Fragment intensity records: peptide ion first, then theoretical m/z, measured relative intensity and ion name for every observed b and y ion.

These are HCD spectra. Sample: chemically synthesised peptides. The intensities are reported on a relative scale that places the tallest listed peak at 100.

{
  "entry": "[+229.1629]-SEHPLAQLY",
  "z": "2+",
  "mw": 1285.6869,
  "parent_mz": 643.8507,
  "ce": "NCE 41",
  "msms": [[182.081, 5, "y1"], [295.165, 2, "y2"], [317.202, 4, "b1"], [340.682, 11, "b4++"], [397.224, 14, "b5++"], [432.742, 10, "b6++"], [446.245, 37, "b2"], [496.772, 2, "b7++"], [583.304, 100, "b3"], [680.357, 4, "b4"], [793.441, 5, "b5"], [864.478, 4, "b6"]]
}

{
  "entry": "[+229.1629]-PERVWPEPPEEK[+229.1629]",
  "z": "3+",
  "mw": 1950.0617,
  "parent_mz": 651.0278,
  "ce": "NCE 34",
  "msms": [[306.687, 9, "b3++"], [366.210, 27, "y4++"], [376.276, 27, "y1"], [414.737, 91, "y5++"], [449.261, 18, "b5++"], [497.787, 9, "b6++"], [505.318, 18, "y2"], [562.309, 100, "b7++"], [610.835, 18, "b8++"], [634.361, 18, "y3"], [731.414, 36, "y4"], [828.466, 55, "y5"], [1123.610, 18, "b7"]]
}

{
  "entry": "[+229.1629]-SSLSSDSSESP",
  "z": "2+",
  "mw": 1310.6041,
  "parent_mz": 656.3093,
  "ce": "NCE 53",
  "msms": [[116.071, 100, "y1"], [203.103, 24, "y2"], [317.202, 28, "b1"], [404.234, 72, "b2"], [517.318, 34, "b3"], [604.350, 26, "b4"], [691.382, 6, "b5"], [806.409, 31, "b6"], [893.441, 5, "b7"]]
}